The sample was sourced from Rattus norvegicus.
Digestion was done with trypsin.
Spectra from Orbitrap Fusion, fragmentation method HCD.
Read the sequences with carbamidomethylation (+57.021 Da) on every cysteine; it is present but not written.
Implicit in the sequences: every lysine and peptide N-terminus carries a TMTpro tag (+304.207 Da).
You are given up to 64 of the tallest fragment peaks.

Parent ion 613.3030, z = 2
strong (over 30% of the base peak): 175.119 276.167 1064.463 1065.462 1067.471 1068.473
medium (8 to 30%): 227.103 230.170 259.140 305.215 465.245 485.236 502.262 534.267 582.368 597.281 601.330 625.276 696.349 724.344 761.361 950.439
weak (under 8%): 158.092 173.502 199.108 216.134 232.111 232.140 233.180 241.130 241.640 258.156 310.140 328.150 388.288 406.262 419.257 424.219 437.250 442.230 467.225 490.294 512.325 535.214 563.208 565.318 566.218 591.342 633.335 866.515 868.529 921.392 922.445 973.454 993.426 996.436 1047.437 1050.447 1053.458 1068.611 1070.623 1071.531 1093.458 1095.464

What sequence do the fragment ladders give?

The precursor sits at m/z 613.3030 with charge 2+, so the neutral mass is 1224.591 Da.

With water plus a proton (19.018) as the starting point, the y ladder from the C-terminus reads:
y1 175.119: +156.101 = R
y2 276.167: +101.048 = T
y4 502.262: +226.095 = a gap that may be E + P (this step gives no order)
y5 601.330: +99.068 = V
y6 761.361: +160.031 = C(+57.02)
Gap from the last y ion to MH+: 464.24 = C(+57.02) with the terminal +304.21

b series, N-terminal end first, starting from the mass of a proton (1.007):
b1 465.245: +464.238 = C(+57.02) with the terminal +304.21
b2 625.276: +160.031 = C(+57.02)
b3 724.344: +99.068 = V
b5 950.439: +226.095 = a gap that may be E + P (this step gives no order)
From the end of the b ladder to the whole peptide (MH+, less water): 257.15 = a gap that may be R + T (this step gives no order)

What the steps support is CCV(226.095 Da)TR; they leave the rest open.

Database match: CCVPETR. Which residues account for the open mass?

226.095: PE, 226.095 by calculation
Total: 1224.592 Da calculated, 1224.591 Da from the precursor.

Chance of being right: 95%
Ions assigned: 158.092 is y1-NH3+ | 175.119 is y1+ | 199.108 is internal PE-CO | 227.103 is internal PE | 258.156 is y2-H2O+ | 259.140 is y2-NH3+ | 276.167 is y2+ | 305.215 is intact tag | 310.140 is internal PET-H2O | 328.150 is internal PET | 437.250 is a1+ | 465.245 is b1+ | 485.236 is y4-NH3+ | 502.262 is y4+ | 597.281 is a2+ | 601.330 is y5+ | 625.276 is b2+ | 696.349 is a3+ | 724.344 is b3+ | 761.361 is y6+ | 922.445 is a5+ | 950.439 is b5+